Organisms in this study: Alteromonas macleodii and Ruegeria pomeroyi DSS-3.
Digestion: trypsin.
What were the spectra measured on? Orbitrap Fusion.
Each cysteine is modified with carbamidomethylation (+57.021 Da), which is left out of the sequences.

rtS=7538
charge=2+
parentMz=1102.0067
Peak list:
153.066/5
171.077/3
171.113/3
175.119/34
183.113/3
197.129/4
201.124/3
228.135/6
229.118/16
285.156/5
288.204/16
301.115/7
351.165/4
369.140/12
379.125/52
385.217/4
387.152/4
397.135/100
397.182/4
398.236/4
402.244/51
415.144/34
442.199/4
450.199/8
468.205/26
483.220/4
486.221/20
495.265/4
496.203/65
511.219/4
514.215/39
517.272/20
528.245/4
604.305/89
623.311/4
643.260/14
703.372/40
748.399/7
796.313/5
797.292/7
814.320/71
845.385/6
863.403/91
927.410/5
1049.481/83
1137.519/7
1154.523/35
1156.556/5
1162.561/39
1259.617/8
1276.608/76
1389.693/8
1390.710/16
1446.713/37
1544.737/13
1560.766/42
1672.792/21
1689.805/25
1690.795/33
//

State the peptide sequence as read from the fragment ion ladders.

For precursor m/z 1102.0067 and charge 2+: neutral mass 2201.999 Da.

y ladder from the C-terminus, baseline water + proton = 19.018:
y1 175.119: +156.101 = R
y2 288.204: +113.085 = L/I
y3 402.244: +114.040 = N
y4 517.272: +115.028 = D
y5 604.305: +87.033 = S
y6 703.372: +99.067 = V
y7 863.403: +160.031 = C(+57.02)
y8 1049.481: +186.078 = W
y9 1162.561: +113.080 = L/I
y10 1276.608: +114.047 = N
y11 1389.693: +113.085 = L/I
y12 1446.713: +57.020 = G
y13 1560.766: +114.053 = N
y14 1689.805: +129.039 = E
What is left from the last y ion to MH+: 513.20 = a stretch of undetermined residues

b series (read from the N-terminus; start 1.007, a proton):
b? 415.144: +414.137 = a stretch of undetermined residues
b? 514.215: +99.071 = V
b? 643.260: +129.045 = E
b? 814.320: +171.060 = a gap (could be G + N, in either order)
b? 927.410: +113.090 = L/I
b? 1154.523: +227.113 = a gap (could be L/I + N, or Q + V, in either order)

These singly charged ions give only part of the sequence: <414.137>VENGLNLWCVSDNLR. Each L may be isoleucine.

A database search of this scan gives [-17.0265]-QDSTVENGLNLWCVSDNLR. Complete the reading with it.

- [-17.0265]-QDST: calculated 414.139, observed 414.137
Its calculated mass is 2202.001 Da, and the precursor gives 2201.999.

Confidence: 99%
Peak annotations:
- 175.119: y1
- 288.204: y2
- 402.244: y3
- 517.272: y4
- 604.305: y5
- 703.372: y6
- 863.403: y7
- 1049.481: y8
- 1162.561: y9
- 1276.608: y10
- 1389.693: y11
- 1446.713: y12
- 1560.766: y13
- 1689.805: y14
- 415.144: b4
- 514.215: b5
- 643.260: b6
- 814.320: b8
- 927.410: b9
- 1154.523: b11
- 385.217: y3-NH3
- 845.385: y7-H2O
- 397.135: b4-H2O
- 496.203: b5-H2O
- 796.313: b8-H2O
- 797.292: b8-NH3
- 387.152: a4
- 486.221: a5
- 171.113: GL internal
- 183.113: TV-H2O internal
- 201.124: TV internal
- 228.135: LN internal
- 229.118: VE internal
- 285.156: NGL internal
- 301.115: ENG internal
- 1690.795: y14 13C